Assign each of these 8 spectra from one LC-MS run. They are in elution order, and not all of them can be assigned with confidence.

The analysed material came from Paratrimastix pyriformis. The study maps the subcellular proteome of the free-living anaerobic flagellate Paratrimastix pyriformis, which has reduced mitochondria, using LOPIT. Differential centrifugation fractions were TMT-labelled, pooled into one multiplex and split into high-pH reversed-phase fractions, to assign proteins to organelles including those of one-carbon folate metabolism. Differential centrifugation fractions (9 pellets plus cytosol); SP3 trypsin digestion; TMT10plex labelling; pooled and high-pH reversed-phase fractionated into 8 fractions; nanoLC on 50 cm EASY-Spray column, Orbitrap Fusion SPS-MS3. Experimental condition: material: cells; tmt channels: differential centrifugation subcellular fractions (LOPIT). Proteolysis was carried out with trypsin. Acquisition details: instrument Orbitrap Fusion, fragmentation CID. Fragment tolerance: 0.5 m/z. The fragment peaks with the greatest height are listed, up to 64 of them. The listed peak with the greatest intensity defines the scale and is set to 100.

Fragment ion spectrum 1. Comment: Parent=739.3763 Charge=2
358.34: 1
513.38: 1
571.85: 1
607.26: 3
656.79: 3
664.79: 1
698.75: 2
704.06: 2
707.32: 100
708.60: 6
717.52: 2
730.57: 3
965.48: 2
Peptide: [+229.1629]-QM[+15.9949]QTAC[+57.0215]PALGR
Conf.: 60%
Other contenders: n/a
Identified fragments: 358.34 (b1) | 717.52 (b4-NH3) | 730.57 (precursor-H2O++) | 965.48 (b6)

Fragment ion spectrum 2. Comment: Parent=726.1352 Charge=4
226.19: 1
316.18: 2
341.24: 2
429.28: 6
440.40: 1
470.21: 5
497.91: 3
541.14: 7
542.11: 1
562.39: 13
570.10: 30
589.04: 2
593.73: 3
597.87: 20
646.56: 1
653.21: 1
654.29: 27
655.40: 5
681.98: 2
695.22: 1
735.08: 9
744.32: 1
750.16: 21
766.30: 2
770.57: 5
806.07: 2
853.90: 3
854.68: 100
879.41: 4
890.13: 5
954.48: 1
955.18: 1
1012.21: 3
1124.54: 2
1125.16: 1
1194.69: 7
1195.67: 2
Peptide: [+229.1629]-AQPQPQDEAPAAPAQEQTGK[+229.1629]PQR
Conf.: 90%
Other contenders: n/a
Chemical formula: C118[13C]8H203N35[15N]2O41
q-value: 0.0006
Identified fragments: 429.28 (b2) | 497.91 (b7++) | 562.39 (b8++) | 570.10 (y14+++) | 593.73 (y15+++) | 597.87 (b9++) | 654.29 (b4) | 655.40 (b4 iso1) | 735.08 (y11++) | 750.16 (y19+++) | 770.57 (y12++) | 806.07 (y13++) | 854.68 (y14++) | 879.41 (b6) | 890.13 (y15++) | 1012.21 (y17++) | 1124.54 (y19++) | 1194.69 (b9) | 1195.67 (b9 iso1)

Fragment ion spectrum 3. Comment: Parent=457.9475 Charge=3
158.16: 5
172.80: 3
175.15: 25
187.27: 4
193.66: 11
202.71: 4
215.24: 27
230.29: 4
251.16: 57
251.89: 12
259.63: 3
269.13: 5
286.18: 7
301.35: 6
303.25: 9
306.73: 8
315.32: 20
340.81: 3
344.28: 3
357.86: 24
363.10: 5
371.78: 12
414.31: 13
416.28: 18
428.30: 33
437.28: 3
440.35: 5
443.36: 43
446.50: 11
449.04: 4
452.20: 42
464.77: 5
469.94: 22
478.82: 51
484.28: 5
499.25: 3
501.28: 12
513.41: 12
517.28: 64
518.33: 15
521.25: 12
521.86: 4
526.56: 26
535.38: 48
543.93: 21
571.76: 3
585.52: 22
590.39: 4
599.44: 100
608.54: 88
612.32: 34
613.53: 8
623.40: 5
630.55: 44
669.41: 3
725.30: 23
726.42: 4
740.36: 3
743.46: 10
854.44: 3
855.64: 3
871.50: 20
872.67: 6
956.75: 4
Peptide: [+229.1629]-RDQLLTIQR
Conf.: 99%
Other contenders: n/a
Chemical formula: C56[13C]4H107N18[15N]O17
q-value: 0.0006
Identified fragments: 158.16 (y1-NH3) | 175.15 (y1) | 193.66 (b1++) | 251.16 (b2++) | 286.18 (y2-NH3) | 303.25 (y2) | 315.32 (b3++) | 371.78 (b4++) | 416.28 (y3) | 428.30 (b5++) | 452.20 (precursor-H2O+++) | 469.94 (b6-H2O++) | 478.82 (b6++) | 484.28 (b2-NH3) | 499.25 (y4-H2O) | 501.28 (b2) | 517.28 (y4) | 518.33 (y4 iso1) | 526.56 (b7-H2O++) | 535.38 (b7++) | 590.39 (b8-H2O++) | 599.44 (b8++) | 612.32 (b3-NH3) | 630.55 (y5) | 743.46 (y6) | 855.64 (b5) | 871.50 (y7) | 872.67 (y7 iso1)

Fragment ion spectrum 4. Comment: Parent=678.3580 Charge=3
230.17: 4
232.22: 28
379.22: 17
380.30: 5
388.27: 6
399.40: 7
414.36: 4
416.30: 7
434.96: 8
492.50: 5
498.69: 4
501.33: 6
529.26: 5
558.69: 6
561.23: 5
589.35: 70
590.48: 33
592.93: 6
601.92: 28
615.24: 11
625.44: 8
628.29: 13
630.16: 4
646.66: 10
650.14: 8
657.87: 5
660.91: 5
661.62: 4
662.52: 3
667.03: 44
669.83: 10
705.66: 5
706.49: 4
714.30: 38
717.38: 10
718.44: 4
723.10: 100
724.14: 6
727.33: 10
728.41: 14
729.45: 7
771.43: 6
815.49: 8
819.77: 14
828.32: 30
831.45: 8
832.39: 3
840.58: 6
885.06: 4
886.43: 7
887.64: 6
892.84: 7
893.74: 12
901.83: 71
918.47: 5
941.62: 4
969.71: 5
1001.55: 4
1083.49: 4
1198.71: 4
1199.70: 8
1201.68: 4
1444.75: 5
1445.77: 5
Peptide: [+229.1629]-AISNLSADNSNQPLFGR
Conf.: 99%
Other contenders: n/a
Chemical formula: C84[13C]4H142N25[15N]O29
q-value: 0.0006
Identified fragments: 232.22 (y2) | 379.22 (y3) | 380.30 (y3 iso1) | 414.36 (b2) | 416.30 (y7++) | 501.33 (b3) | 589.35 (y5) | 590.48 (y5 iso1) | 592.93 (b10-H2O++) | 601.92 (b10++) | 615.24 (b4) | 717.38 (y6) | 718.44 (y6 iso1) | 723.10 (b12++) | 728.41 (b5) | 729.45 (b5 iso1) | 771.43 (b13++) | 815.49 (b6) | 828.32 (b14++) | 831.45 (y7) | 832.39 (y7 iso1) | 886.43 (b7) | 901.83 (b15++) | 918.47 (y8) | 1001.55 (b8) | 1444.75 (b12) | 1445.77 (b12 iso1)

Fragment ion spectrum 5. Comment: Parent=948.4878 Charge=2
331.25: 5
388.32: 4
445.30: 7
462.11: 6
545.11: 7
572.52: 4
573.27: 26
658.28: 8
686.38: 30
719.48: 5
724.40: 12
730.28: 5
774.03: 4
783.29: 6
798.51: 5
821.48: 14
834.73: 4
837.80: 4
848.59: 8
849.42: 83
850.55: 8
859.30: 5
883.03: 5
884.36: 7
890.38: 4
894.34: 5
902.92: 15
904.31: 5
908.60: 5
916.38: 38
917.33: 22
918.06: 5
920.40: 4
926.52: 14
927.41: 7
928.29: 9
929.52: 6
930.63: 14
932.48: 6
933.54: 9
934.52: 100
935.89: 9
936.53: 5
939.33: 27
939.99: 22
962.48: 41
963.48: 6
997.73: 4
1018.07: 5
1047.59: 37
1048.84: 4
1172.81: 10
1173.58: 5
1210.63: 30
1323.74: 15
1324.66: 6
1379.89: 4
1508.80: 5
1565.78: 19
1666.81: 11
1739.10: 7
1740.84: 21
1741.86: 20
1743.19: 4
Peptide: [+229.1629]-TGGQLYLPLSC[+57.0215]NGMR
Conf.: 99%
Other contenders: n/a
Chemical formula: C78[13C]4H135N22[15N]O24S2
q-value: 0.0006
Identified fragments: 331.25 (b1) | 388.32 (b2) | 445.30 (b3) | 573.27 (b4) | 686.38 (b5) | 724.40 (y6) | 821.48 (a6) | 849.42 (b6) | 850.55 (b6 iso1) | 934.52 (y8) | 939.33 (precursor-H2O++) | 962.48 (b7) | 963.48 (b7 iso1) | 1047.59 (y9) | 1172.81 (b9) | 1210.63 (y10) | 1323.74 (y11) | 1324.66 (y11 iso1) | 1508.80 (y13) | 1565.78 (y14)

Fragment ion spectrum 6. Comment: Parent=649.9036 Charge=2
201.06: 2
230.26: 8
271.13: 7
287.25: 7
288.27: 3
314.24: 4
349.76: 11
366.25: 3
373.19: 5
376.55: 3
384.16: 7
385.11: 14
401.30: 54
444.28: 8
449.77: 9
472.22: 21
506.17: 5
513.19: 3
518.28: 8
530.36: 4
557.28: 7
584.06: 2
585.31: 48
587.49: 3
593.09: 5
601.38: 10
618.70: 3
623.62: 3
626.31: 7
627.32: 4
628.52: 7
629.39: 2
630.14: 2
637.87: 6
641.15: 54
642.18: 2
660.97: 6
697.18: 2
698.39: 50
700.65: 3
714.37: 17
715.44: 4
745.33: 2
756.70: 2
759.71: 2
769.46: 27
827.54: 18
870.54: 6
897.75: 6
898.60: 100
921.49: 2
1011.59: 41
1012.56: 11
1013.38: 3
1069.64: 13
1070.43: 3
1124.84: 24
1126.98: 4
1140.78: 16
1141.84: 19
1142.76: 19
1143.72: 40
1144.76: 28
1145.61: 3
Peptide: [+229.1629]-GNAIIAELLR
Conf.: 99%
Other contenders: n/a
Chemical formula: C55[13C]4H104N15[15N]O16
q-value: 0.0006
Identified fragments: 271.13 (y2-NH3) | 287.25 (b1) | 373.19 (a2) | 384.16 (b2-NH3) | 401.30 (y3) | 444.28 (a3) | 449.77 (y8++) | 472.22 (b3) | 530.36 (y4) | 557.28 (a4) | 585.31 (b4) | 601.38 (y5) | 641.15 (precursor-H2O++) | 698.39 (b5) | 714.37 (y6) | 715.44 (y6 iso1) | 769.46 (b6) | 827.54 (y7) | 870.54 (a7) | 898.60 (y8) | 1011.59 (b8) | 1124.84 (b9)

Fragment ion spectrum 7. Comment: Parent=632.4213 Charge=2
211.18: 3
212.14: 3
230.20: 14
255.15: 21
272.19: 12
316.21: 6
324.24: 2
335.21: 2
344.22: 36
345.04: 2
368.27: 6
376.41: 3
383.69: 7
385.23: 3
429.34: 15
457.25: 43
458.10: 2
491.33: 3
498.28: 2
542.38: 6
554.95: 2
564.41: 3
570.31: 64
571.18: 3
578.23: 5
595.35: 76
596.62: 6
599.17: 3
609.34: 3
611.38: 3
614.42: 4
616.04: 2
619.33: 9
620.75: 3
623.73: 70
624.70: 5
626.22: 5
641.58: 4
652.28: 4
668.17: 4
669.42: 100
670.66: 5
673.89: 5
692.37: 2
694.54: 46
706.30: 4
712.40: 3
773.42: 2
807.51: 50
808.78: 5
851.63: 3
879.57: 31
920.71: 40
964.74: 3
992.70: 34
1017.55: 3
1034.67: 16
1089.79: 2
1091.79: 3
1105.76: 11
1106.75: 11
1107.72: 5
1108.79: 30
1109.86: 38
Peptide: [+229.1629]-NLLVPLLPR
Conf.: 99%
Other contenders: n/a
Chemical formula: C57[13C]4H107N14[15N]O13
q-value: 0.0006
Identified fragments: 255.15 (y2-NH3) | 272.19 (y2) | 316.21 (a1) | 344.22 (b1) | 368.27 (y3-NH3) | 385.23 (y3) | 429.34 (a2) | 457.25 (b2) | 458.10 (b2 iso1) | 498.28 (y4) | 542.38 (a3) | 570.31 (b3) | 571.18 (b3 iso1) | 595.35 (y5) | 623.73 (precursor-H2O++) | 669.42 (b4) | 694.54 (y6) | 807.51 (y7) | 879.57 (b6) | 920.71 (y8) | 992.70 (b7) | 1089.79 (b8)

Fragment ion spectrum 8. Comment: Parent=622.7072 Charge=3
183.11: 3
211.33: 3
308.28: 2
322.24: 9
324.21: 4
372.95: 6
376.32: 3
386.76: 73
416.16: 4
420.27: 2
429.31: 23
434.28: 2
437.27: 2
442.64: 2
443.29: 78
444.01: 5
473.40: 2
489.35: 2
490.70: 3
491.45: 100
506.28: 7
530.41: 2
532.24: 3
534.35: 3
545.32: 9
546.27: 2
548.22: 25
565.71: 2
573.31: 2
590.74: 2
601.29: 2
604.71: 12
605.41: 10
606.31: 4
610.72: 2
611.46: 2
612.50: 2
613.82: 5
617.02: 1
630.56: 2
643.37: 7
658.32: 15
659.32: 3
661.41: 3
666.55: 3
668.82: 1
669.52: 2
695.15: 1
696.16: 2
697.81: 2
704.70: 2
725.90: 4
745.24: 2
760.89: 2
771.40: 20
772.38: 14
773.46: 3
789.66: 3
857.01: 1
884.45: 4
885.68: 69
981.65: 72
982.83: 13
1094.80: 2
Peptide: [+229.1629]-YLHEIPILIEQLR
Conf.: 99%
Other contenders: n/a
Chemical formula: C85[13C]4H145N20[15N]O22
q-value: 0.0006
Identified fragments: 322.24 (b3++) | 416.16 (y3) | 491.45 (y8++) | 506.28 (b2) | 545.32 (y4) | 546.27 (y4 iso1) | 548.22 (b7++ or y9++) | 604.71 (b8++) | 612.50 (y10++) | 643.37 (b3) | 658.32 (y5) | 659.32 (y5 iso1) | 661.41 (b9++) | 725.90 (b10++) | 771.40 (y6) | 884.45 (y7) | 981.65 (y8) | 982.83 (y8 iso1) | 1094.80 (y9)